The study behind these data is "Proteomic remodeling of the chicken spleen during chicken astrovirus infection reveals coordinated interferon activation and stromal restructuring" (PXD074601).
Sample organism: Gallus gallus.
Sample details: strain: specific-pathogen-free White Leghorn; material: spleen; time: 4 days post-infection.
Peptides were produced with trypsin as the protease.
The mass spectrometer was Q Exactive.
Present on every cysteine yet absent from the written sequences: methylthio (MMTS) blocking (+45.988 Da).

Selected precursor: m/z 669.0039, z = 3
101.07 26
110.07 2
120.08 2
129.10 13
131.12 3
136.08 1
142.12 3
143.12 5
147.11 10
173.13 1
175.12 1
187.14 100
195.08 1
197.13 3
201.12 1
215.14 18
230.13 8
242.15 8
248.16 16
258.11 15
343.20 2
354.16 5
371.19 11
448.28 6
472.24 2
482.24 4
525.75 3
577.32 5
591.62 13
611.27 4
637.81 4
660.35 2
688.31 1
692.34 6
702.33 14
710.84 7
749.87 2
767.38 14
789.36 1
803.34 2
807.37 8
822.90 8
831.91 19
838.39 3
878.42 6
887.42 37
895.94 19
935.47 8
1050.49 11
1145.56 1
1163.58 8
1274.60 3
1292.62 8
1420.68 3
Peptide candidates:
#1 TLQELQELDKDDESLTK [very strong, 99%]
Molecular formula: C84H141N21O35 | Calculated mass: 2003.9899 Da | From protein: Rho GDP dissociation inhibitor beta (ARHGDIB, F1NLT8) | Location: 30-46 | Precursor neutral mass: 2003.990 Da
Annotation: {"187.14": "a2", "887.42": "y15-NH3++", "101.07": "immonium Q", "895.94": "y15++", "831.91": "y14++", "215.14": "b2", "248.16": "y2", "258.11": "internal-QE", "767.38": "y13++", "702.33": "y12-NH3++", "371.19": "internal-LQE", "1050.49": "y9", "147.11": "y1", "1163.58": "y10", "935.47": "y8", "242.15": "internal-LQ", "1292.62": "y11", "807.37": "y7", "710.84": "y12++", "448.28": "y4", "692.34": "y6", "577.32": "y5", "637.81": "y11-H2O++", "525.75": "y9++", "1420.68": "y12", "1274.60": "y11-H2O", "197.13": "b2-H2O", "343.20": "b3", "472.24": "b4", "1145.56": "y10-H2O", "789.36": "y7-H2O", "173.13": "internal-SL-CO", "201.12": "internal-SL"}